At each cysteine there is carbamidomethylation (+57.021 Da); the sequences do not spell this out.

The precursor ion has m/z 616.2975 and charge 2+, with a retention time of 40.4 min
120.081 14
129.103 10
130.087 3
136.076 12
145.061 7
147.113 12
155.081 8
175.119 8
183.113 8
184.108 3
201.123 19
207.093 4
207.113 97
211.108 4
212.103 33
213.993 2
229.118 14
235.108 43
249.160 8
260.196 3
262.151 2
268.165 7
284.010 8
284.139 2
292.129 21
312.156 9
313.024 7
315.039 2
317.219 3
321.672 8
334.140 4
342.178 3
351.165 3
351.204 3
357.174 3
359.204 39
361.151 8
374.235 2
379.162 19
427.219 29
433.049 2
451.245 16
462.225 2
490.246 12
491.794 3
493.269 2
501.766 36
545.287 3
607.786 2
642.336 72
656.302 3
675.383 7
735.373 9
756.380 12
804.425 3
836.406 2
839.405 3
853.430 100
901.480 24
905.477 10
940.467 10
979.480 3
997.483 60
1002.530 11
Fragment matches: 853.430 is y7 | 207.113 is a2 | 642.336 is y5 | 997.483 is y9 | 235.108 is b2 | 359.204 is y3 | 212.103 is internal PN | 427.219 is y7^2 | 292.129 is b3 | 379.162 is b4 | 120.081 is imm. F | 756.380 is y6 | 490.246 is y9-H2O^2 | 940.467 is y8 | 361.151 is b4-H2O | 321.672 is y5^2 | 175.119 is y1 | 145.061 is internal GS | 351.165 is a4 | 979.480 is y9-H2O | 184.108 is internal PN-CO | 545.287 is y4 | 342.178 is y3-NH3 | 262.151 is y2 | 836.406 is y7-NH3 | 462.225 is y8-NH3^2 | 607.786 is precursor-NH3^2 | 284.139 is internal PW
Suggested sequence: SFGSPNPWPSR (prob. 99%)
Modified residues: none; Molecular formula: C56H78N16O16; Calculated monoisotopic mass: 1230.5782 Da; Backbone bonds with an ion: 9 of 10; Protein match: Protein STPG3 (STPG3, Q8N7X2); Protein positions: 268-278; Order not fixed by the main ion series: S1-F2

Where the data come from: Organism of origin: Homo sapiens. How were the ions fragmented? By HCD.